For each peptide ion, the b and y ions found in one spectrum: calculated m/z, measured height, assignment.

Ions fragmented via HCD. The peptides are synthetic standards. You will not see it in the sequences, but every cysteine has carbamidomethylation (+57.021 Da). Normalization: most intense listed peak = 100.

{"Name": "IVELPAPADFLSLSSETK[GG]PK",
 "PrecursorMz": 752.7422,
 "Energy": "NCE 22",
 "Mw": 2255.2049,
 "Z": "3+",
 "peaks": {"213.160": [20.0, "b2+"], "244.166": [4.0, "y2+"], "342.202": [30.0, "b3+"], "455.286": [19.0, "b4+"], "486.303": [1.0, "y3+"], "587.351": [2.0, "y4+"], "623.376": [1.0, "b6+"], "803.426": [3.0, "y6+"], "817.425": [8.0, "y14++"], "852.944": [2.0, "y15++"], "890.458": [5.0, "y7+"], "901.470": [100.0, "y16++"], "958.012": [12.0, "y17++"], "1003.542": [1.0, "y8+"], "1022.534": [25.0, "y18++"], "1072.068": [2.0, "y19++"], "1090.574": [2.0, "y9+"]}}

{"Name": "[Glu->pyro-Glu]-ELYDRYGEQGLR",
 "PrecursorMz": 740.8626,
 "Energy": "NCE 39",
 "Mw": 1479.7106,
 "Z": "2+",
 "peaks": {"175.119": [100.0, "y1+"], "225.123": [7.0, "b2+"], "288.203": [9.0, "y2+"], "345.224": [21.0, "y3+"], "388.187": [13.0, "b3+"], "440.203": [2.0, "b7++"], "473.283": [48.0, "y4+"], "489.759": [84.0, "y8++"], "503.214": [7.0, "b4+"], "547.273": [12.0, "y9++"], "597.265": [2.0, "b10++"], "602.326": [9.0, "y5+"], "628.805": [2.0, "y10++"], "659.347": [76.0, "y6+"], "822.410": [67.0, "y7+"], "879.400": [12.0, "b7+"], "1008.442": [34.0, "b8+"], "1136.501": [8.0, "b9+"], "1193.522": [22.0, "b10+"], "1306.606": [5.0, "b11+"]}}

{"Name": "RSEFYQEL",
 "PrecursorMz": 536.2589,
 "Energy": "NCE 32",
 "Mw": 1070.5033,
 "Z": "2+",
 "peaks": {"132.102": [40.0, "y1+"], "244.140": [6.0, "b2+"], "261.145": [4.0, "y2+"], "342.161": [3.0, "b5++"], "373.183": [24.0, "b3+"], "389.203": [2.0, "y3+"], "470.712": [3.0, "b7++"], "520.251": [100.0, "b4+"], "683.315": [93.0, "b5+"], "811.373": [78.0, "b6+"], "940.416": [36.0, "b7+"]}}

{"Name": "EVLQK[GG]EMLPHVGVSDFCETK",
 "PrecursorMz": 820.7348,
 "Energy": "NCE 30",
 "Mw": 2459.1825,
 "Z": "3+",
 "peaks": {"124.584": [3.0, "y2++"], "147.113": [9.0, "y1+"], "229.118": [50.0, "b2+"], "248.160": [21.0, "y2+"], "342.202": [9.0, "b3+"], "377.203": [6.0, "y3+"], "470.261": [4.0, "b4+"], "537.234": [8.0, "y4+"], "639.793": [19.0, "y11++"], "660.342": [6.0, "b10++"], "684.302": [29.0, "y5+"], "688.319": [100.0, "y12++"], "712.399": [4.0, "b5+"], "744.861": [19.0, "y13++"], "799.329": [8.0, "y6+"], "810.381": [28.0, "y14++"], "874.903": [42.0, "y15++"], "886.361": [26.0, "y7+"], "985.430": [10.0, "y8+"], "995.972": [85.0, "y16++"], "1042.451": [96.0, "y9+"], "1060.001": [17.0, "y17++"], "1085.566": [6.0, "b8+"], "1116.543": [26.0, "y18++"], "1141.519": [49.0, "y10+"], "1278.578": [12.0, "y11+"], "1375.631": [34.0, "y12+"]}}

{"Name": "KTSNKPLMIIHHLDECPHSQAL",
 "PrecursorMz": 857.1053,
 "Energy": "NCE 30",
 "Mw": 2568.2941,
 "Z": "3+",
 "peaks": {"555.289": [20.0, "y5+"], "559.320": [100.0, "b5+"], "632.366": [40.0, "b11++"], "652.341": [60.0, "y6+"], "653.796": [60.0, "y11++"], "700.895": [60.0, "b12++"], "722.325": [20.0, "y12++"], "814.951": [60.0, "b14++"], "941.415": [20.0, "y8+"], "959.487": [40.0, "b16++"], "1005.998": [80.0, "y17++"], "1056.442": [40.0, "y9+"], "1076.543": [20.0, "b18++"], "1126.665": [40.0, "b10+"], "1169.526": [60.0, "y10+"], "1170.583": [40.0, "y20++"], "1263.724": [40.0, "b11+"], "1306.584": [20.0, "y11+"]}}

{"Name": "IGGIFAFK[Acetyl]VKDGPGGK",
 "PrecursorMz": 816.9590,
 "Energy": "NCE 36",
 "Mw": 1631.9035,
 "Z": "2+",
 "peaks": {"147.113": [10.0, "y1+"], "171.113": [23.0, "b2+"], "204.134": [11.0, "y2+"], "228.134": [100.0, "b3+"], "261.156": [17.0, "y3+"], "341.218": [12.0, "b4+"], "358.208": [18.0, "y4+"], "415.230": [75.0, "y5+"], "464.267": [7.0, "y9++"], "488.287": [13.0, "b5+"], "530.257": [51.0, "y6+"], "537.801": [22.0, "y10++"], "559.324": [3.0, "b6+"], "573.319": [9.0, "y11++"], "646.854": [23.0, "y12++"], "658.352": [65.0, "y7+"], "706.392": [3.0, "b7+"], "757.420": [57.0, "y8+"], "760.417": [8.0, "y15++"], "876.498": [3.0, "b8+"], "927.526": [45.0, "y9+"], "1074.594": [57.0, "y10+"], "1145.631": [51.0, "y11+"], "1292.700": [39.0, "y12+"], "1519.827": [3.0, "y15+"]}}

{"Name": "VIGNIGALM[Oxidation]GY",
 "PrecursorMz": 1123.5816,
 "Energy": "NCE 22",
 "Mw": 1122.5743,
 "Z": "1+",
 "peaks": {"213.160": [1.0, "b2+"], "384.224": [9.0, "b4+"], "386.138": [21.0, "y3+"], "497.308": [21.0, "b5+"], "499.222": [26.0, "y4+"], "554.330": [7.0, "b6+"], "570.259": [18.0, "y5+"], "625.367": [41.0, "b7+"], "627.281": [100.0, "y6+"], "738.451": [46.0, "b8+"], "740.365": [48.0, "y7+"], "854.408": [15.0, "y8+"], "885.486": [59.0, "b9+"], "911.429": [70.0, "y9+"], "942.508": [25.0, "b10+"], "1024.513": [5.0, "y10+"]}}

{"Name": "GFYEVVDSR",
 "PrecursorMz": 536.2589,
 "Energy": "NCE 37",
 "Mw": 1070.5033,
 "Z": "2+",
 "peaks": {"175.119": [8.0, "y1+"], "205.097": [10.0, "b2+"], "262.151": [100.0, "y2+"], "368.160": [6.0, "b3+"], "377.178": [12.0, "y3+"], "476.246": [22.0, "y4+"], "497.203": [2.0, "b4+"], "575.315": [46.0, "y5+"], "704.357": [36.0, "y6+"], "867.421": [25.0, "y7+"]}}

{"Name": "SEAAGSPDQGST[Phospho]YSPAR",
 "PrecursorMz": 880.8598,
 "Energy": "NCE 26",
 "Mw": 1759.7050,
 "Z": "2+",
 "peaks": {"217.082": [15.0, "b2+"], "288.119": [43.0, "b3+"], "343.209": [22.0, "y3+"], "359.156": [14.0, "b4+"], "430.241": [21.0, "y4+"], "503.210": [20.0, "b6+"], "593.304": [13.0, "y5+"], "629.759": [32.0, "y11++"], "673.275": [12.0, "y12++"], "701.785": [15.0, "y13++"], "737.304": [10.0, "y14++"], "772.823": [20.0, "y15++"], "918.372": [20.0, "y8+"], "1258.510": [100.0, "y11+"], "1345.542": [7.0, "y12+"], "1402.563": [21.0, "y13+"]}}

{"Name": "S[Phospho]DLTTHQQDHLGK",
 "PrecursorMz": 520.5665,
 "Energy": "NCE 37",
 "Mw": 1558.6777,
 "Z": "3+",
 "peaks": {"147.113": [39.0, "y1+"], "204.134": [100.0, "y2+"], "227.642": [7.0, "y4++"], "283.033": [7.0, "b2+"], "317.218": [60.0, "y3+"], "454.277": [43.0, "y4+"], "481.744": [93.0, "y8++"], "532.268": [39.0, "y9++"], "569.304": [29.0, "y5+"], "582.791": [79.0, "y10++"], "639.333": [30.0, "y11++"], "697.363": [28.0, "y6+"], "825.421": [60.0, "y7+"], "962.480": [41.0, "y8+"]}}